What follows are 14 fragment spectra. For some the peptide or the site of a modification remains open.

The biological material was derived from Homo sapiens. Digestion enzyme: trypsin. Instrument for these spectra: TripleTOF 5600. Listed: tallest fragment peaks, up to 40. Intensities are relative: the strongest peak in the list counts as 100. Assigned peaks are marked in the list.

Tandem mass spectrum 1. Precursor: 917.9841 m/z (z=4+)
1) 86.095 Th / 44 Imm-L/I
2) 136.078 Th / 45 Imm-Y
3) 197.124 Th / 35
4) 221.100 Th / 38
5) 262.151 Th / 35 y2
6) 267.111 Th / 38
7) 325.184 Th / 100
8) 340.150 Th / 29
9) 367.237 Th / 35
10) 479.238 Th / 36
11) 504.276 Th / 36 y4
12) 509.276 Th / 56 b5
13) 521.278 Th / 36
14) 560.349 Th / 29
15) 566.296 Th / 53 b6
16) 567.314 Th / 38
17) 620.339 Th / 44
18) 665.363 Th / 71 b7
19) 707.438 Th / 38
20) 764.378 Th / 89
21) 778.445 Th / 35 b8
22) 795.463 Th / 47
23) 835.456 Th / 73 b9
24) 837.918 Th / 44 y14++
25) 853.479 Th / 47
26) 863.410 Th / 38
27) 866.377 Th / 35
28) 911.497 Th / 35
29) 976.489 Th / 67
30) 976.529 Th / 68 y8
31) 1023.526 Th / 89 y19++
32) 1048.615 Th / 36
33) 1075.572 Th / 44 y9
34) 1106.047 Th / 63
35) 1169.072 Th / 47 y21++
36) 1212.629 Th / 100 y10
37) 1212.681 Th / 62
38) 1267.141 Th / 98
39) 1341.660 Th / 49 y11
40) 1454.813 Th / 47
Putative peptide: [Gln->pyro-Glu]-QLGNLGVLGITAP[Oxidation]VQYGGSGLGYLEHVLVMEEISR
Posterior probability: 0.90
Monoisotopic mass: 3667.8920 Da; Mass error: +4.2 ppm; Bonds covered: 14 of 34

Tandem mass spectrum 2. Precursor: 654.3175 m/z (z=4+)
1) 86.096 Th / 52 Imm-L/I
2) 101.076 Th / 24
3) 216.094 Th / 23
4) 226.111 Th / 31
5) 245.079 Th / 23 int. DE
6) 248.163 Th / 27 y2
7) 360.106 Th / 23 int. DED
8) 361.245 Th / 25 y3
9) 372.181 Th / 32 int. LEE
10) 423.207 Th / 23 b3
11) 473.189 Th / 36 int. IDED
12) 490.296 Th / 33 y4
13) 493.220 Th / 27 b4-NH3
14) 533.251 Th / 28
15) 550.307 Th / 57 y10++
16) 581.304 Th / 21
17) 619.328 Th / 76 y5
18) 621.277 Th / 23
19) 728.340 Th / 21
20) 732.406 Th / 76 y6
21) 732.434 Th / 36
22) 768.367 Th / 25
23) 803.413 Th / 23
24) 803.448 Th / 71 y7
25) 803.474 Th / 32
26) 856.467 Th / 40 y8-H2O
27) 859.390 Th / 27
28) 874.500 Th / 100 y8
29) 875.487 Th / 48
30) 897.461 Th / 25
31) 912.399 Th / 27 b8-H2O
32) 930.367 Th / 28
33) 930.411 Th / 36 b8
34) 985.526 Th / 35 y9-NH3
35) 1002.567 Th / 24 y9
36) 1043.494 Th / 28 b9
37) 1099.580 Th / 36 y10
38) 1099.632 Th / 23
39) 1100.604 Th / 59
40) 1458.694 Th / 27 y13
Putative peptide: FFQSFSDALIDEDPQAALEELTK
Posterior probability: 0.99
Monoisotopic mass: 2613.2486 Da; Mass error: -3.0 ppm; Bonds covered: 13 of 22

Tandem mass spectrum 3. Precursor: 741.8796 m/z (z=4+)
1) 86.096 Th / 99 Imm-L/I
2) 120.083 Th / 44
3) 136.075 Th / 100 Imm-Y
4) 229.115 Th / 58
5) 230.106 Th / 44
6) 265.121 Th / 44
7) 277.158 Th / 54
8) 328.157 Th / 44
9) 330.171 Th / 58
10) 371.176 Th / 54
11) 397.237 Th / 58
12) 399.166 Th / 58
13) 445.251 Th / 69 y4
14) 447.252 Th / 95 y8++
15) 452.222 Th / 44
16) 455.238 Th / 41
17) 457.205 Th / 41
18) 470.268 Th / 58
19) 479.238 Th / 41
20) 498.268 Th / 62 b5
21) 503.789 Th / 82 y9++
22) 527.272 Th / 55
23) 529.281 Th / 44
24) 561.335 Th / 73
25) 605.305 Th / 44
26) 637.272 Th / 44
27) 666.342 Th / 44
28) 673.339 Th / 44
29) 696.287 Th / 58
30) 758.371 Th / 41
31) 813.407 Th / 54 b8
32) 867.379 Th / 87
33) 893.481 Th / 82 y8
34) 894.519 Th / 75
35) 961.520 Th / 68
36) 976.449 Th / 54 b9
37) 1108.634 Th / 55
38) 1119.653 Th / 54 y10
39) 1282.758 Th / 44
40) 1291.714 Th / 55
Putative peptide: GPLMVNSNYYAMDLLYILPTHIQAAR
Posterior probability: 0.90
Monoisotopic mass: 2963.5038 Da; Mass error: -4.9 ppm; Bonds covered: 7 of 25

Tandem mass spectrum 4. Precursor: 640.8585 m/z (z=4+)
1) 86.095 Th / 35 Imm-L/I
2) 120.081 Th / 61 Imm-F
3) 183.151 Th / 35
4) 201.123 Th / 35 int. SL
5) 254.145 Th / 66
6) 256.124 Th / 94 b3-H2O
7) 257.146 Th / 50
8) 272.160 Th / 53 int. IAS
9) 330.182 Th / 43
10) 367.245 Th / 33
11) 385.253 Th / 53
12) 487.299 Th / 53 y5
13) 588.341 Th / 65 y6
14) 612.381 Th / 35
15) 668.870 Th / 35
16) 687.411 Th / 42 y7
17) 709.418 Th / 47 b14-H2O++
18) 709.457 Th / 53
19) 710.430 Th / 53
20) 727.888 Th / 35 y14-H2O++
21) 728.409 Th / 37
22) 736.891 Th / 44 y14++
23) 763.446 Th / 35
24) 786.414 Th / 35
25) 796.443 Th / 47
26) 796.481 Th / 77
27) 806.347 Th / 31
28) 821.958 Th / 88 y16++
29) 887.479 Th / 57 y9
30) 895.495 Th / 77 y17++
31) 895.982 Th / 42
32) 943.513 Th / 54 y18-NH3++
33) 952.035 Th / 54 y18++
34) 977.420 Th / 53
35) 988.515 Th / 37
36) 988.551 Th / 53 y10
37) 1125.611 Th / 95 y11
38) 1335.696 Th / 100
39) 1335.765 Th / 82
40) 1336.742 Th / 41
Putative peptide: SSVIASLLFAVHPIHTEAVTGVVGR
Posterior probability: 0.90
Monoisotopic mass: 2559.4173 Da; Mass error: -4.8 ppm; Bonds covered: 10 of 24

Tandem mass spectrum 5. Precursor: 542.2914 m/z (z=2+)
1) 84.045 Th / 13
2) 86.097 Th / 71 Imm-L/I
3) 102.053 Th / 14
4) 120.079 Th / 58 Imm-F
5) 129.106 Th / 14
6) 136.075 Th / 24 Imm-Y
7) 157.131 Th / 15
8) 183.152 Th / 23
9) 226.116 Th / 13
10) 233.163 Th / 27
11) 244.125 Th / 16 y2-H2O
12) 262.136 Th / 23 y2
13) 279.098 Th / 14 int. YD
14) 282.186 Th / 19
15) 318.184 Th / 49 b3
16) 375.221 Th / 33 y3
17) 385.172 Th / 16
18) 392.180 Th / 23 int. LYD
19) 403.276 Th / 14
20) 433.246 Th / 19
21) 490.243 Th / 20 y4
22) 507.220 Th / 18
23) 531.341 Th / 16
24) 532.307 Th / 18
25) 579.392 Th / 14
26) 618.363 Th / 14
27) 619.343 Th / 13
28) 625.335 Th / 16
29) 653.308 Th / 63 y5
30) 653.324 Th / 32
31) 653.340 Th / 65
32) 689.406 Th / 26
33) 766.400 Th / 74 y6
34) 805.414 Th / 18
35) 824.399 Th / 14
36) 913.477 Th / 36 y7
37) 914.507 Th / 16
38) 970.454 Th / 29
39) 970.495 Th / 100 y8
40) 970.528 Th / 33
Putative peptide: LGFLYDLDK
Posterior probability: 0.99
Monoisotopic mass: 1082.5648 Da; Mass error: +3.2 ppm; Bonds covered: 7 of 8

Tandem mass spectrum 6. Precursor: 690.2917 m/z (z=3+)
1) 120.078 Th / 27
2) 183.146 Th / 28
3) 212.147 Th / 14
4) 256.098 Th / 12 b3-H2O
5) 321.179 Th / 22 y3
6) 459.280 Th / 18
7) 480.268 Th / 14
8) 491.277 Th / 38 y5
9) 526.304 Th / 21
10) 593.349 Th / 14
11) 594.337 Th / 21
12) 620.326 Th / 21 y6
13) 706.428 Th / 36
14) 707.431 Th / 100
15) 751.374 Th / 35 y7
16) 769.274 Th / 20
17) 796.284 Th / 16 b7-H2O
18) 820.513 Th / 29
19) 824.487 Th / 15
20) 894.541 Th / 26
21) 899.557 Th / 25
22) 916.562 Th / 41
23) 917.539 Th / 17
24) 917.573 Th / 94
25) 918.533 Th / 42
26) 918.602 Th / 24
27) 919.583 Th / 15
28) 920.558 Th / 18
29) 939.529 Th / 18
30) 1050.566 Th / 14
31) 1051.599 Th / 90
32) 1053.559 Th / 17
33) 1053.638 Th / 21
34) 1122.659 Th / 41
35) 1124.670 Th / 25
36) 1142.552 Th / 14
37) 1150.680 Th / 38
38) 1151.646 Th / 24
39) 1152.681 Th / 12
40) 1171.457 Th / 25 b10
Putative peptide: GSEYDDFLDEFMEAVSSK
Posterior probability: 0.90
Monoisotopic mass: 2067.8619 Da; Mass error: -4.2 ppm; Bonds covered: 5 of 17

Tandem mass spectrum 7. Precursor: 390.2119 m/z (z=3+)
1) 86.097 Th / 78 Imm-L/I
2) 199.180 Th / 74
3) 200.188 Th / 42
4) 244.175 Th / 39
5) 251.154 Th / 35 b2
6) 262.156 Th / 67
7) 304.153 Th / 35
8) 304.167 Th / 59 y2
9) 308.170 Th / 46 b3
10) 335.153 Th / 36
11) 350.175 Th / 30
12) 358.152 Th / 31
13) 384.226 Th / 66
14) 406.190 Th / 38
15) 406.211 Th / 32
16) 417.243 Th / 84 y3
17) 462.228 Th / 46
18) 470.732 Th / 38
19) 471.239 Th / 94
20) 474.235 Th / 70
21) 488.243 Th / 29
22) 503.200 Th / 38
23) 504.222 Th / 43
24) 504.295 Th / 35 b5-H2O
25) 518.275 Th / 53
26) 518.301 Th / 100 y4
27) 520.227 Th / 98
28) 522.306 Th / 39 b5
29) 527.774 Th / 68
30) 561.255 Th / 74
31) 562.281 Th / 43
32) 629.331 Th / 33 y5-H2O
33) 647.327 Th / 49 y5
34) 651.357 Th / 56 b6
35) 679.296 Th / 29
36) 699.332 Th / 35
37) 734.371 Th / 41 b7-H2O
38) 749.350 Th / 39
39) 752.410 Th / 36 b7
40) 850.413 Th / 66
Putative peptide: IHGLTETIER
Posterior probability: 0.99
Monoisotopic mass: 1167.6248 Da; Mass error: -9.3 ppm; Bonds covered: 6 of 9

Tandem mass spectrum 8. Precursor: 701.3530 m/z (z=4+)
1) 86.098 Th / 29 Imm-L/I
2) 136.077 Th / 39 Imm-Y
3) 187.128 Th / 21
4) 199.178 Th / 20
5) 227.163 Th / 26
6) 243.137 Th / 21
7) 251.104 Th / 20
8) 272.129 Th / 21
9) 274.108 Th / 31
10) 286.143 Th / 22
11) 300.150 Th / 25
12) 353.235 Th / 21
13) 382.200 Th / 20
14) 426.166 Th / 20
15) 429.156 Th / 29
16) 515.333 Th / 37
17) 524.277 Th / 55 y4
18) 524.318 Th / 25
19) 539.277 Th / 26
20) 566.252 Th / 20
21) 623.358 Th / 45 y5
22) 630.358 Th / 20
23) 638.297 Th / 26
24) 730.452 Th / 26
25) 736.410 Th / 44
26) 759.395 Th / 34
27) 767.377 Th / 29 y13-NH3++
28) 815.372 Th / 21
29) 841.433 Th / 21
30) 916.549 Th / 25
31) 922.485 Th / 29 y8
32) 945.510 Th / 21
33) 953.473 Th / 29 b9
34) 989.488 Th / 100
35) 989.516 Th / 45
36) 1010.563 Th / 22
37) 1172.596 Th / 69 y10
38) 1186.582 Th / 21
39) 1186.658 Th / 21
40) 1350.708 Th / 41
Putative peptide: INQANSPDLLSVSQYYSGELVSYVR
Posterior probability: 0.60

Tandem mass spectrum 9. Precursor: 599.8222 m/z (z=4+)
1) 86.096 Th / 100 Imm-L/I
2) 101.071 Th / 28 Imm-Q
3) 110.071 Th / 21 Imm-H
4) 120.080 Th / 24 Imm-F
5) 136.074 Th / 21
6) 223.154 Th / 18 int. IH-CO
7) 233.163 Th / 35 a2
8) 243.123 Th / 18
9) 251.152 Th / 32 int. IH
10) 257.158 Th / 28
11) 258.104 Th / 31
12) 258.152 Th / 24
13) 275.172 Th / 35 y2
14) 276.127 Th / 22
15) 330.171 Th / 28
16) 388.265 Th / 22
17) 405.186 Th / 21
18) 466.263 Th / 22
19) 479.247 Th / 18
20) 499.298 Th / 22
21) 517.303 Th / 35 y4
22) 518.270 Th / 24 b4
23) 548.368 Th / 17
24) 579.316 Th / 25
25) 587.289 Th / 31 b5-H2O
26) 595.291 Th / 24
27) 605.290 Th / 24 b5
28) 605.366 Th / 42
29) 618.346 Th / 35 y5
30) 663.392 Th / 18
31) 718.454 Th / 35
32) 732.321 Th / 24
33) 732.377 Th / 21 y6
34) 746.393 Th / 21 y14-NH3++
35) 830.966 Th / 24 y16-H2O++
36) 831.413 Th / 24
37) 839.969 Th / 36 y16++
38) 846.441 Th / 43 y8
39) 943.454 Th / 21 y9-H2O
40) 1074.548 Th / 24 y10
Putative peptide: IFQESIGLAIHLLDGGNTEIQK
Posterior probability: 0.90
Monoisotopic mass: 2395.2747 Da; Mass error: -6.3 ppm; Bonds covered: 9 of 21

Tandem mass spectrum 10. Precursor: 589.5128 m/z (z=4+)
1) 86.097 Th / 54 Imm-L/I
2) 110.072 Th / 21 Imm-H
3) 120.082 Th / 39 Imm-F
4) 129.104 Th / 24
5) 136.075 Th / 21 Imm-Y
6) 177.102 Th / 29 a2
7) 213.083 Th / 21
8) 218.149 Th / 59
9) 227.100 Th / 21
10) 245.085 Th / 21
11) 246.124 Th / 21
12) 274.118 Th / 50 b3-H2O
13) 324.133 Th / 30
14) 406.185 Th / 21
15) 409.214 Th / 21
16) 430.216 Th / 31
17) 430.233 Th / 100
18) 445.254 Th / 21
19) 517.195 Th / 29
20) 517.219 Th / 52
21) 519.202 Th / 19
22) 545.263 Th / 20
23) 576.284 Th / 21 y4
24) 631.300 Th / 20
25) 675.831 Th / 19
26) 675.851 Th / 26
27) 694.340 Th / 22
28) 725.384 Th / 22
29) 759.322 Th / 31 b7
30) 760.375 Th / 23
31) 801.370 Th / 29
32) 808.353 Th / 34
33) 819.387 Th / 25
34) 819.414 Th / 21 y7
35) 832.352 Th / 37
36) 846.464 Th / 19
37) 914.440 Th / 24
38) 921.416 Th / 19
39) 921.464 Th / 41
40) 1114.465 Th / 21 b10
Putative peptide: FGSHC[Carbamidomethyl]GIPEEYC[Carbamidomethyl]VSGVNTWR
Posterior probability: 0.60

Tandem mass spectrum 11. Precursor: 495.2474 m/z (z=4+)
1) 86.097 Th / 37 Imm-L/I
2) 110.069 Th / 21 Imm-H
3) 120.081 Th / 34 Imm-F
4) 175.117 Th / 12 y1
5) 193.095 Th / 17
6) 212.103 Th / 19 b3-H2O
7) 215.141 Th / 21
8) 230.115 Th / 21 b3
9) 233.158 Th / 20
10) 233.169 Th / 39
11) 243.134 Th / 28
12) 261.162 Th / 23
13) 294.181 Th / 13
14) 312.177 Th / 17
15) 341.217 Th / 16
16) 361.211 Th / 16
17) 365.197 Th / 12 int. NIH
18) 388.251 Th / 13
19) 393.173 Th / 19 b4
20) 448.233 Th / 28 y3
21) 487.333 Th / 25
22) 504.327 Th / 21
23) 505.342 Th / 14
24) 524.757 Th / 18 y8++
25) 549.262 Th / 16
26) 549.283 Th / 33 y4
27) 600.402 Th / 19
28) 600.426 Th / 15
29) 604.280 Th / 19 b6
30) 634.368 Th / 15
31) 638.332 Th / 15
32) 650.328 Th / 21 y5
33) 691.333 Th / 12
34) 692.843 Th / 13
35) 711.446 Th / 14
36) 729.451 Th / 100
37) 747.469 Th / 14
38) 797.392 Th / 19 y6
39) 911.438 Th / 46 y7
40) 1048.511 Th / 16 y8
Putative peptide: TAGYPNVNIHNFTTSWR
Posterior probability: 0.99
Monoisotopic mass: 1976.9493 Da; Mass error: +5.6 ppm; Bonds covered: 10 of 16

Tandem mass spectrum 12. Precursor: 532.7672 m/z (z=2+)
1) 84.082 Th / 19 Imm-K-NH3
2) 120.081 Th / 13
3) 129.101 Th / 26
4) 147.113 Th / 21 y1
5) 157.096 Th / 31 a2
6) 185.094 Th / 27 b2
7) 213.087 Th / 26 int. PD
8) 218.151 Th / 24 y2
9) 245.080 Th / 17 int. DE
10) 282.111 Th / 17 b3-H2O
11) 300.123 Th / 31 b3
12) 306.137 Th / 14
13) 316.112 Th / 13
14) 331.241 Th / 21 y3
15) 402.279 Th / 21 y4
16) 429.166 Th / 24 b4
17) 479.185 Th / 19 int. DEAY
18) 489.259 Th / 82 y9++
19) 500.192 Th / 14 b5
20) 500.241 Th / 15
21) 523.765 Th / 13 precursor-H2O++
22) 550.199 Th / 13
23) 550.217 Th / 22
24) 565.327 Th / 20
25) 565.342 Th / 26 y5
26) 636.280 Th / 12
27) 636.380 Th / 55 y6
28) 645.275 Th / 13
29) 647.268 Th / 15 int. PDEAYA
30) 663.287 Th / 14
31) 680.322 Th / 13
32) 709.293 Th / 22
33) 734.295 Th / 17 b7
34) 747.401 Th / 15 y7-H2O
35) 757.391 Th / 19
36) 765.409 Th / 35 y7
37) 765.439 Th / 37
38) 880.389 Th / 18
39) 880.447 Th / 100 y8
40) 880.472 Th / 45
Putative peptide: SPDEAYAIAK
Posterior probability: 0.99
Monoisotopic mass: 1063.5186 Da; Mass error: +1.2 ppm; Bonds covered: 9 of 9

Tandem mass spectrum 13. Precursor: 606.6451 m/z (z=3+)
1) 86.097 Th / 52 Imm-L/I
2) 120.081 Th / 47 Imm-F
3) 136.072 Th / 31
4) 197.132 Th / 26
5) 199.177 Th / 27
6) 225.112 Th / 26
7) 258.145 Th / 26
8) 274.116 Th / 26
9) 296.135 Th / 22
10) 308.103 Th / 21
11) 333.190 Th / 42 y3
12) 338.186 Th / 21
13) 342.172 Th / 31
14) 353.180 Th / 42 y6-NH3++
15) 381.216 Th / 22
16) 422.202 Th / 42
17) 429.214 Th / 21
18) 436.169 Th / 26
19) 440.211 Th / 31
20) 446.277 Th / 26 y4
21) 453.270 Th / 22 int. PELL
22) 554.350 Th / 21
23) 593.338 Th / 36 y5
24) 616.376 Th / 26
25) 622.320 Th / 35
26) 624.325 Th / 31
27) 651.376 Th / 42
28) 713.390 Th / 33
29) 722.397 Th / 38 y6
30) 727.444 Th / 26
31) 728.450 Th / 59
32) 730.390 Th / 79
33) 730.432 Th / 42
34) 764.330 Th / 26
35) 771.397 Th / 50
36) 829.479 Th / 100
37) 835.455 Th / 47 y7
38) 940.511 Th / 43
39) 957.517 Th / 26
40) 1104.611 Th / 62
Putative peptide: DAELAGSPELLEFLGTR
Posterior probability: 0.90
Monoisotopic mass: 1816.9207 Da; Mass error: -4.0 ppm; Bonds covered: 5 of 16

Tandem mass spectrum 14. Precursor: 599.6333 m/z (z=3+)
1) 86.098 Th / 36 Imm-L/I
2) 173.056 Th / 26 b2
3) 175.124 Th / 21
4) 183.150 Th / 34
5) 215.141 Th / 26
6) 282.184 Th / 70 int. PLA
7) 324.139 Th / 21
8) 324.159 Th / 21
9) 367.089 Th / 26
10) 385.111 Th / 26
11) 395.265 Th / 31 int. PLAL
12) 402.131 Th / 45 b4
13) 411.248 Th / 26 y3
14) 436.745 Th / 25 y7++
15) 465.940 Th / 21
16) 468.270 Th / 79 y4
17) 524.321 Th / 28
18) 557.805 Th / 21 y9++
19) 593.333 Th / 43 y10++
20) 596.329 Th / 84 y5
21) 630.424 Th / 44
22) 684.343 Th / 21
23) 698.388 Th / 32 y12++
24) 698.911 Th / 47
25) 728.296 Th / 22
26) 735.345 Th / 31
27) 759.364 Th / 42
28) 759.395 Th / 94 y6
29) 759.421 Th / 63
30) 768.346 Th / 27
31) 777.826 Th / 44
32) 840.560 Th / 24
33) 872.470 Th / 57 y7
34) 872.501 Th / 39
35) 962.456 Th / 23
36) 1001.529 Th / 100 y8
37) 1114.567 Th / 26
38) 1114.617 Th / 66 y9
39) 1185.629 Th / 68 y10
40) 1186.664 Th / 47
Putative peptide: GDNDPLALELYQGHVR
Posterior probability: 0.99
Monoisotopic mass: 1795.8853 Da; Mass error: -4.0 ppm; Bonds covered: 10 of 15